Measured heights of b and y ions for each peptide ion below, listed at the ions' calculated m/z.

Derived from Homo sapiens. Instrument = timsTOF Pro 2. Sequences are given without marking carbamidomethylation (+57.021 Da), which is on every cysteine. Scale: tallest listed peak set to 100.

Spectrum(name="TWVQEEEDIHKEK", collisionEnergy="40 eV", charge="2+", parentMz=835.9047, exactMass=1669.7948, masses=np.array([288.134,387.203,404.250,515.261,541.309,654.393,773.346,898.463,902.389,1027.505,1130.500,1156.548,1267.559]), heights=np.array([76,64,67,28,89,74,52,48,38,39,34,100,41]), label=["b2","b3","y3","b4","y4","y5","b6","y7","b7","y8","b9","y9","b10"])

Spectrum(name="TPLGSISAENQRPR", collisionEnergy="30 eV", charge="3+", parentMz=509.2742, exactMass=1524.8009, masses=np.array([272.172,312.192,400.212,428.273,479.247,535.789,579.305,607.815,656.361,664.357,670.374,676.352,712.884,870.454,957.486]), heights=np.array([10,8,10,7,16,9,22,100,10,29,4,6,5,5,8]), label=["y2","b3","y6^2","y3","y8^2","y9^2","y10^2","y11^2","b7","y12^2","y5","b13^2","y13^2","y7","y8"])

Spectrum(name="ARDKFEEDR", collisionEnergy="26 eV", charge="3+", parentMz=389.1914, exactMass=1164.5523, masses=np.array([290.146,412.201,419.188,471.267,548.231,618.336,695.299,876.421]), heights=np.array([84,53,100,98,92,53,72,66]), label=["y2","y6^2","y3","b4","y4","b5","y5","b7"])

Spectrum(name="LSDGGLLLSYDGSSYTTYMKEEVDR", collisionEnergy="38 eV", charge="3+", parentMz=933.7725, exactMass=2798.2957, masses=np.array([316.150,373.172,430.193,543.277,656.361,769.445,775.394,856.477,890.888,972.420,1015.936,1069.498,1072.478,1129.020,1170.546]), heights=np.array([51,89,77,100,64,30,36,46,12,87,98,37,78,88,18]), label=["b3","b4","b5","b6","b7","b8","y6","b9","y15^2","y16^2","y17^2","y8","y18^2","y19^2","y9"])

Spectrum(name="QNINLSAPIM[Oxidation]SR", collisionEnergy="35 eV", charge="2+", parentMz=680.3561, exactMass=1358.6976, masses=np.array([356.193,409.186,470.236,583.320,619.323,670.352,690.360,777.392,890.476,1004.519,1117.603]), heights=np.array([59,27,38,24,98,14,45,38,52,100,21]), label=["b3","y3","b4","b5","y5","b6","y6","y7","y8","y9","y10"])

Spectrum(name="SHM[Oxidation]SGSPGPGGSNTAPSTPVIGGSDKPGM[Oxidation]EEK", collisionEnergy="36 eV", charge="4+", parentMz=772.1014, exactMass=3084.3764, masses=np.array([225.098,305.131,372.134,456.187,484.698,528.214,585.236,603.219,635.759,671.278,706.308,719.804,730.359,757.293,780.882,872.925,908.443,911.368,958.967,968.389,1055.421,1093.483,1150.505,1263.589,1459.710]), heights=np.array([37,45,100,55,66,88,60,52,50,54,38,65,43,73,42,55,78,28,50,34,24,33,19,17,33]), label=["b2","y5^2","b3","b10^2","b11^2","b12^2","b13^2","b6","b14^2","b15^2","y6","b16^2","y14^2","b8","y15^2","y17^2","y18^2","b10","y19^2","b11","b12","y10","y11","y12","y14"])

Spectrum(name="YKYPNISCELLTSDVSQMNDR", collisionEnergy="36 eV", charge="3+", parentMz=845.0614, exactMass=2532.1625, masses=np.array([292.166,404.189,455.229,535.229,578.261,663.288,666.325,741.869,750.320,779.409,785.385,842.898,849.388,866.441,892.432,964.415,1026.471,1051.447,1122.519,1152.495,1155.514,1268.598]), heights=np.array([75,57,67,40,71,45,46,44,100,30,73,86,48,78,70,68,54,53,55,65,45,57]), label=["b2","y3","b3","y4","b9^2","y5","b5","b12^2","y6","b6","b13^2","b14^2","y7","b7","b15^2","y8","b8","y9","b19^2","y10","b9","b10"])